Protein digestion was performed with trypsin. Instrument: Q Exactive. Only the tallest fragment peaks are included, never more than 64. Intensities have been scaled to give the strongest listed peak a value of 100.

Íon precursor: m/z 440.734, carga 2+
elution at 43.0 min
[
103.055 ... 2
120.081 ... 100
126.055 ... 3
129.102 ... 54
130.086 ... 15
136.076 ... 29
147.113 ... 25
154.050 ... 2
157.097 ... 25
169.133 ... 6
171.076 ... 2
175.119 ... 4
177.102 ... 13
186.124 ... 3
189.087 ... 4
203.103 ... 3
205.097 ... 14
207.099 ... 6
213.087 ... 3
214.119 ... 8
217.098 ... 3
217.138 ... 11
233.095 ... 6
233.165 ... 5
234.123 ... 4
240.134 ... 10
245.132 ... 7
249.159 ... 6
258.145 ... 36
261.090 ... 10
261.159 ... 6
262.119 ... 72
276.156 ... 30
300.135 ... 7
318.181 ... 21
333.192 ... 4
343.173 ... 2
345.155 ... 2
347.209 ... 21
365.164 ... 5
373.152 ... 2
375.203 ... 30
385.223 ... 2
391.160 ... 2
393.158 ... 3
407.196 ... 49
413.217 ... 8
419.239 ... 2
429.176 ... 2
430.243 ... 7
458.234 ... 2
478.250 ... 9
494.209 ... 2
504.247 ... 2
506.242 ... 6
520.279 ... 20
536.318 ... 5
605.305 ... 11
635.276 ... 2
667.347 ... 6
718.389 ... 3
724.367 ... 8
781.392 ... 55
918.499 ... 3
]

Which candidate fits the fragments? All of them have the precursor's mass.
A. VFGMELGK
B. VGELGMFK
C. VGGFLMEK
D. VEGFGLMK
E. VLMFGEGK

C fits best. Matched b and y ions per candidate: 2 for A, 4 for B, 9 for C, 2 for D and 2 for E.

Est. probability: 99%
Assignments: 120.081 [imm(F)], 262.119 [internal GGF], 781.392 [y7+], 129.102 [a2+], 407.196 [y3+], 258.145 [y2-H2O+], 375.203 [internal GGFL], 276.156 [y2+], 147.113 [y1+], 157.097 [b2+], 318.181 [internal GFL], 520.279 [y4+], 130.086 [y1-NH3+], 205.097 [internal GF], 177.102 [internal GF-CO], 217.138 [internal LM-CO], 261.090 [internal ME], 214.119 [b3+], 724.367 [y6+], 245.132 [internal LM], 667.347 [y5+], 233.095 [internal ME-CO], 261.159 [internal FL], 233.165 [internal FL-CO], 186.124 [a3+], 343.173 [b4-H2O+]